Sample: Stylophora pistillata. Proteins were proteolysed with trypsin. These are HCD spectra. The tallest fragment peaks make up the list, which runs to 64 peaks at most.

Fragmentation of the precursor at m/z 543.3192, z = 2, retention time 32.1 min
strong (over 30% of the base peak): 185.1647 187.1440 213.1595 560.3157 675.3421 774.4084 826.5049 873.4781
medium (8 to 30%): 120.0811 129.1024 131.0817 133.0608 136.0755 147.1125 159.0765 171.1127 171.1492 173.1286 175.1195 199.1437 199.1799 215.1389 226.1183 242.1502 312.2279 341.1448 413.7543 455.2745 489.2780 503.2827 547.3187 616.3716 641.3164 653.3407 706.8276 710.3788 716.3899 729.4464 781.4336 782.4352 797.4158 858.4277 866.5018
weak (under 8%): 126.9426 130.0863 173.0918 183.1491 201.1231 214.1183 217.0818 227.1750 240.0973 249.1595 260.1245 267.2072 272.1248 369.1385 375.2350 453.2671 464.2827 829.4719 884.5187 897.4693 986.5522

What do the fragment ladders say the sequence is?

For precursor m/z 543.3192 and charge 2+: neutral mass 1084.624 Da.

y ladder, read from the C-terminal end, beginning with water plus a proton (19.018):
y1 175.1195: +156.1017 = R
y3 375.2350: +200.1155 = maybe L/I + S, or T + V; order not shown
y? 489.2780: +114.0430 = a gap consistent with N, or G + G
y? 560.3157: +71.0377 = A
y? 675.3421: +115.0264 = D
y? 774.4084: +99.0663 = V
y? 873.4781: +99.0697 = V
Whole peptide (MH+) minus the last y ion: 212.15 = maybe L/I + V; order not shown

Take a proton (1.007) as the start and read the b series from the N-terminus:
b2 213.1595: +212.1522 = maybe L/I + V; order not shown
b3 312.2279: +99.0684 = V

So far the sequence reads <gap 212.1522>VVDA<gap 114.0430><gap 200.1155>R, with masses in place of the unread parts.

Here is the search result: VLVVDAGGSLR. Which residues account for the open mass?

212.1522 Da is VL, whose residues add up to 212.152.
114.0430 Da is GG, whose residues add up to 114.043.
200.1155 Da is SL, whose residues add up to 200.116.
The peptide's calculated mass is 1084.624 Da.

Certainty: near certain, 99%
Ion assignments: 213.1595 b2+; 873.4781 y9+; 774.4084 y8+; 675.3421 y7+; 185.1647 a2+; 560.3157 y6+; 312.2279 b3+; 489.2780 y5+; 173.1286 internal-SL-CO; 175.1195 y1+; 171.1492 internal-VV-CO; 199.1437 internal-VV; 201.1231 internal-SL; 375.2350 y3+